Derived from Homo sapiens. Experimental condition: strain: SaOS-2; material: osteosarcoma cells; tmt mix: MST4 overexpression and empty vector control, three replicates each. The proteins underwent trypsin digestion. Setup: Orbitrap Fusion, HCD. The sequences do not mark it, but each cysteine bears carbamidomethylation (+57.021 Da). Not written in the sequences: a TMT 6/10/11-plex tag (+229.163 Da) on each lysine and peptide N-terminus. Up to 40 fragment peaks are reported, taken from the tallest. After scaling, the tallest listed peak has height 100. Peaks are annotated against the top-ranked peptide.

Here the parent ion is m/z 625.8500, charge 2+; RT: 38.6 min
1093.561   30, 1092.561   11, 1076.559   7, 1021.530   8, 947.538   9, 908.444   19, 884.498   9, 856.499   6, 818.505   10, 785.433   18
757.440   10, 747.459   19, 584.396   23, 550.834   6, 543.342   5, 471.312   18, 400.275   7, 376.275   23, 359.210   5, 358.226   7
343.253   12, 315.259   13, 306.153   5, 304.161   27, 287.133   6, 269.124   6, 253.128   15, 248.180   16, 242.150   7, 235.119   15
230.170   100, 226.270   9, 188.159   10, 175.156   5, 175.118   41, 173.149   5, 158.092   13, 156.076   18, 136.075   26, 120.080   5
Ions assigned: 175.118 y_1+, 304.161 y_2+, 908.444 y_8+, 343.253 b_1+, 400.275 b_2+, 471.312 b_3+, 584.396 b_4+, 747.459 b_5+, 947.538 b_7+, 158.092 y_1-NH3+, 287.133 y_2-NH3+, 315.259 a_1+, 242.150 int(GAL), 136.075 immonium Y, 230.170 cleaved tag
Sequence: IGALYAEER, probability 0.99
Modified residues: only the fixed ones
Precursor error: -1.2 ppm
Matched intensity: 57%
Bonds covered: 7 of 8
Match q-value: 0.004
Source protein: Patatin-like phospholipase domain-containing protein 6 (PNPLA6, Q8IY17)
Residues: 1019-1027
Organism: Homo sapiens
Precursor neutral mass: 1249.685 Da